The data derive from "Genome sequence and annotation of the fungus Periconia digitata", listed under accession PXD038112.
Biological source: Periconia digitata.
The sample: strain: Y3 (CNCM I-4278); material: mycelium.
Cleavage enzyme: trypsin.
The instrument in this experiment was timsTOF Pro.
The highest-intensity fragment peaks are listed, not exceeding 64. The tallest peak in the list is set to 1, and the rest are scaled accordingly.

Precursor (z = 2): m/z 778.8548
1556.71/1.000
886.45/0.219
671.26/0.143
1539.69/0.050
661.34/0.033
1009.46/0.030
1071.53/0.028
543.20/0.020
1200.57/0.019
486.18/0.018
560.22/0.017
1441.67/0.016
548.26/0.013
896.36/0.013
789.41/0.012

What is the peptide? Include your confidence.
DPGSEGQPGALGMGQR
Match confidence: 0.99

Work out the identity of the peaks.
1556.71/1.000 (prec)
886.45/0.219 (y9)
671.26/0.143 (b7)
1539.69/0.050 (n/a)
661.34/0.033 (y6)
1009.46/0.030 (b11)
1071.53/0.028 (y11)
543.20/0.020 (b6)
1200.57/0.019 (y12)
486.18/0.018 (b5)
560.22/0.017 (n/a)
1441.67/0.016 (y15)
548.26/0.013 (y5)
896.36/0.013 (b10)
789.41/0.012 (y8)